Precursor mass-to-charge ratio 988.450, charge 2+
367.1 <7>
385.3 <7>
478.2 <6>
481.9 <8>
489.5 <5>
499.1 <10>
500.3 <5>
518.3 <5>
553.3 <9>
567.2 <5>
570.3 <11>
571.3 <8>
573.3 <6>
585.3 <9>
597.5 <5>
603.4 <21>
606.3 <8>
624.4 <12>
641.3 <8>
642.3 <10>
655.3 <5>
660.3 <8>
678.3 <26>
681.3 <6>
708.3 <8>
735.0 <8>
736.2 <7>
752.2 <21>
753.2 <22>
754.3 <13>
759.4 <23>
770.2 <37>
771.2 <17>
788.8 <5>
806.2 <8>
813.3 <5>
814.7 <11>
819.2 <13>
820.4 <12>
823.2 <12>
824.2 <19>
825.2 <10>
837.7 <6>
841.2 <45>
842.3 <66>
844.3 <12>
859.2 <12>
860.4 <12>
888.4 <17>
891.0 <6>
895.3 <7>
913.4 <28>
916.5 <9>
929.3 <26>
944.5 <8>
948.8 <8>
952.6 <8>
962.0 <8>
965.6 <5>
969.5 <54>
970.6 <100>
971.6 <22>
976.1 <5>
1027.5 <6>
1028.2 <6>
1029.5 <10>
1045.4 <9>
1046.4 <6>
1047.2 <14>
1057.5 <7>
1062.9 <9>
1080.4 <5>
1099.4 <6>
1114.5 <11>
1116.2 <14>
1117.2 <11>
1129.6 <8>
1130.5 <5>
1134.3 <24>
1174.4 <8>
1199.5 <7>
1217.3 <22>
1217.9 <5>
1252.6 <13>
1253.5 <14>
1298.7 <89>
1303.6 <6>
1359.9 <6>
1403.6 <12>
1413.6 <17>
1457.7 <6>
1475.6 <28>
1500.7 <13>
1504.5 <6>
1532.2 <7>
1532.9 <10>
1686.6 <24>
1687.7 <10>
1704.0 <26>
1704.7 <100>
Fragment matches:
1704.7,b17
1298.7,y13
678.3,b6
929.3,y9
1686.6,b17-H2O
759.4,y7
888.4,y17 2+
1413.6,y14
1500.7,y15
1403.6,b14
844.3,b8-H2O
814.7,y16 2+
1114.5,y11
1029.5,b10-H2O
1687.7,b17-H2O isotope
660.3,b6-H2O
1057.5,y10
1199.5,b12-H2O
573.3,y5
Proposed sequence: LSFQSDPSGQGLGEEGDPR, 0.99
Molecular formula: C82H126N24O33; Bonds covered: 11 of 18; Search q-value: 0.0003; From protein: Os02g0608900 protein (Os02g0608900, Q0DZN3); Species: Oryza sativa

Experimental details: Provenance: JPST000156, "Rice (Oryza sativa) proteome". Sample organism: Oryza sativa. Experimental condition: material: undifferentiated cultured cells; extract: tryptic digest; fraction: IEF fraction 1. Proteins were digested with trypsin. These spectra were measured on LTQ Orbitrap. MS2 resolution: low (0.5 m/z tolerance).